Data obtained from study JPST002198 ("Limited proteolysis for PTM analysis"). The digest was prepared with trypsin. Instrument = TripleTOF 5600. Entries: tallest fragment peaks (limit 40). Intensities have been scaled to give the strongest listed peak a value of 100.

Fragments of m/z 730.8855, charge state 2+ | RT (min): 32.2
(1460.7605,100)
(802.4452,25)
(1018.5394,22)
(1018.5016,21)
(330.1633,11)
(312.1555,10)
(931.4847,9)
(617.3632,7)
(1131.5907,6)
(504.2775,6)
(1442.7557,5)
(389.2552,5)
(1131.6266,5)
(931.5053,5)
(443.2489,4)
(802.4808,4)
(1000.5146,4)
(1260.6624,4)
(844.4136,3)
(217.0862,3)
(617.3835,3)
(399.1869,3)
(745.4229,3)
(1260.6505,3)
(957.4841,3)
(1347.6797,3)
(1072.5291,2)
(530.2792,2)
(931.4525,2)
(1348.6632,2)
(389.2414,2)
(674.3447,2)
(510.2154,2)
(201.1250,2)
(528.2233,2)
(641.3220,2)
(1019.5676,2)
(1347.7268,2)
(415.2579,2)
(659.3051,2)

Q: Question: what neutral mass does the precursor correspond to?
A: 1459.756 Da, which is the difference m/z − 1.00728 multiplied by 2.

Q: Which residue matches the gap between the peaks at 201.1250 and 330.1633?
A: Difference 129.0383, in line with glutamate (E) (residue mass 129.0426).

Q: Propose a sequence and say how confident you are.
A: ISELSEGQIDTLR [0.99]

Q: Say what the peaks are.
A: 201.1250 [b2] | 312.1555 [b3-H2O] | 330.1633 [b3] | 389.2552 [y3] | 415.2579 [a4] | 443.2489 [b4] | 504.2775 [y4] | 530.2792 [b5] | 617.3632 [y5] | 641.3220 [b6-H2O] | 674.3447 [y12++] | 745.4229 [y6] | 802.4452 [y7] | 844.4136 [b8] | 931.4847 [y8] | 957.4841 [b9] | 1000.5146 [y9-H2O] | 1018.5016 [y9] | 1072.5291 [b10] | 1131.5907 [y10] | 1260.6505 [y11] | 1347.6797 [y12] | 1460.7605 [prec]

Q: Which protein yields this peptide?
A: Small ribosomal subunit protein uS13 (rpsM, P0A7T1, Escherichia coli), residues 45 to 57.